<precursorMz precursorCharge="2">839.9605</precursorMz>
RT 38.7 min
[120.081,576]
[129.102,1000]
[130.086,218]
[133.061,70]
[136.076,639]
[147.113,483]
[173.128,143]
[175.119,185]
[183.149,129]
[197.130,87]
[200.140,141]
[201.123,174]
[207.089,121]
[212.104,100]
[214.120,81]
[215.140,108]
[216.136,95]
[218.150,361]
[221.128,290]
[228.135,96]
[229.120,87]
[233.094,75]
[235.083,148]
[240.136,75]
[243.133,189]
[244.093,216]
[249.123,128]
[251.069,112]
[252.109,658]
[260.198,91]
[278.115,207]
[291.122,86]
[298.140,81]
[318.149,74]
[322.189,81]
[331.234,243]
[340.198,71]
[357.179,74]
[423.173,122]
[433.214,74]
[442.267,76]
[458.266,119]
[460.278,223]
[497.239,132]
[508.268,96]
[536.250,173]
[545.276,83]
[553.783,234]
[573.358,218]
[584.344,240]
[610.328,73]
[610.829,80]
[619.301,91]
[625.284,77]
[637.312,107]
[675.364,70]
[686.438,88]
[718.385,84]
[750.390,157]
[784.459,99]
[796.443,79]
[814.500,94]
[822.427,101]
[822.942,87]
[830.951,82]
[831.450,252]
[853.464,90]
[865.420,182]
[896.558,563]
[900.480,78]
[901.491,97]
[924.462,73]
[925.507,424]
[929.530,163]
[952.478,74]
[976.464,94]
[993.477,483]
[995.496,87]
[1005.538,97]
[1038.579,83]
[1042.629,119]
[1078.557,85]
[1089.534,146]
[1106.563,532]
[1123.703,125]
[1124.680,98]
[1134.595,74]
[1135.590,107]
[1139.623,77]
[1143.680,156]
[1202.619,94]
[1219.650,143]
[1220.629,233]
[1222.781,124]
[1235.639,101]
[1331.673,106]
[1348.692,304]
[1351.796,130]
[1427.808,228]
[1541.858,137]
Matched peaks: y1+ +K (147.113), y2+ +A (218.150), y3+ +I (331.234), y4+ +E (460.278), y5+ +I (573.358), y6+ +I (686.438), y7+ +Q (814.500), y8+ +D (929.530), y9+ +L (1042.629), y10+ +T (1143.680), y13+ +GNL (1427.808), y14+ +N (1541.858), b2+ +HN (252.109), b4+ +GN (423.173), b5+ +L (536.250), b6+ +T (637.312), b7+ +L (750.390), b8+ +D (865.420), b8++ (433.214), b9+ +Q (993.477), b9++ (497.239), b10+ +I (1106.563), b10++ (553.783), b11+ +I (1219.650), b11++ (610.328), b12+ +E (1348.692), y1-H2O+ (129.102), y1-NH3+ (130.086), y2-H2O+ (200.140), y2-NH3+ (201.123), y4-H2O+ (442.267), b2-NH3+ (235.083), b3-H2O+ (291.122), b6-H2O+ (619.301), b9-NH3+ (976.464), b10-NH3+ (1089.534), b10-NH3++ (545.276), b11-NH3+ (1202.619), b12-NH3+ (1331.673), prec-H2O++ (830.951), prec-NH3++ (831.450), LT-H2O internal (197.130), LT internal (215.140), NL internal (228.135), LD internal (229.120), IE internal (243.133), DQ internal (244.093), LDQ internal (357.179), b11++ iso1 (610.829)
Proposed peptide: HNGNLTLDQIIEIAK
Confidence: 0.99
Modified residues: none
Molecular formula: C73H123N21O24
Error: +0.9 ppm
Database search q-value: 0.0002
Observed mass: 1677.906 Da

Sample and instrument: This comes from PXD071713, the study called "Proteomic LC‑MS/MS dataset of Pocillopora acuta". Species of origin: Pocillopora acuta. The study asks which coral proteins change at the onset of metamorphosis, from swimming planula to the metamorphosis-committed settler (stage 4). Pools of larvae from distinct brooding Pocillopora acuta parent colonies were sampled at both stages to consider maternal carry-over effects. Experimental condition: material: whole larvae (pool of 10); time: planula larva. The sample was digested using trypsin. How were the spectra acquired? On Q Exactive HF, using HCD.